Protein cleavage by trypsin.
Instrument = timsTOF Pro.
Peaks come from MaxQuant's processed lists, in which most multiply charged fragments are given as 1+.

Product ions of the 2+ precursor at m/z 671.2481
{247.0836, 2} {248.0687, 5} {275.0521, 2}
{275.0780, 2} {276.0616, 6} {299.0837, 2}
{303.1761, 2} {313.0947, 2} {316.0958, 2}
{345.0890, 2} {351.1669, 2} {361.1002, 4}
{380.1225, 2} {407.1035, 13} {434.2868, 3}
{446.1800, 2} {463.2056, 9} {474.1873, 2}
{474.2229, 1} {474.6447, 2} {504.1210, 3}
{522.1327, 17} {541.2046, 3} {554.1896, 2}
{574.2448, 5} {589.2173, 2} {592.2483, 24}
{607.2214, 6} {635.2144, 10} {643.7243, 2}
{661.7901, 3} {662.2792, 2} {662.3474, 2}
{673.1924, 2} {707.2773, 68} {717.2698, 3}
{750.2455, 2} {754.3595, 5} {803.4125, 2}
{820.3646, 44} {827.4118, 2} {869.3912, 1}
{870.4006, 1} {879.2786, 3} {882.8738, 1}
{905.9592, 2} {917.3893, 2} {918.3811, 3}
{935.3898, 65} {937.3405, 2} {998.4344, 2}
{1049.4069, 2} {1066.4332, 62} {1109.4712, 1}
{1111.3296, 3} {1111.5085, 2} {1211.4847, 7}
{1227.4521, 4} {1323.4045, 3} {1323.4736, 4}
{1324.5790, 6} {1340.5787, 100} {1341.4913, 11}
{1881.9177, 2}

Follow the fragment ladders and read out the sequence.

In neutral form, the 2+ precursor at m/z 671.2481 has a mass of 1340.482 Da.

y-ion series, C-terminus onward, starting at 19.018 (water plus a proton):
y2 303.1761: +284.1583 = possibly Q + R (order not shown)
y3 463.2056: +160.0295 = C(+57.02)
y4 592.2483: +129.0427 = E
y5 707.2773: +115.0290 = D
y6 820.3646: +113.0873 = L/I
y7 935.3898: +115.0252 = D
y8 1066.4332: +131.0434 = M
From the last y ion to the intact peptide (MH+): 275.06 = possibly C(+57.02) + D (order not shown)

b series | from N-terminus | start H+ (1.007):
b2 276.0616: +275.0543 = possibly C(+57.02) + D (order not shown)
b3 407.1035: +131.0419 = M
b4 522.1327: +115.0292 = D
b5 635.2144: +113.0817 = L/I
b6 750.2455: +115.0311 = D
b7 879.2786: +129.0331 = E
Subtracting water and the last b ion from MH+: 444.20 = residues not identified by this step

That gives <275.0543>MDLDEC(cam)<284.1583>; these steps do not settle the rest. L is written for L/I.

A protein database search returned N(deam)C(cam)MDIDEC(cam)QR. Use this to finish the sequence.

275.0543 = N(deam)C(cam) (calculated 275.058)
284.1583 = QR (calculated 284.160)
Whole peptide: calculated 1340.480 Da, measured 1340.482.

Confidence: 99%
Peak labels: 248.07 = a2, 276.06 = b2, 303.18 = y2, 407.10 = b3, 446.18 = y3-NH3, 463.21 = y3, 504.12 = b4-H2O, 522.13 = b4, 574.24 = y4-H2O, 592.25 = y4, 607.22 = a5, 635.21 = b5, 707.28 = y5, 750.25 = b6, 820.36 = y6, 879.28 = b7, 917.39 = y7-H2O, 935.39 = y7, 1049.41 = y8-NH3, 1066.43 = y8, 1341.49 = precursor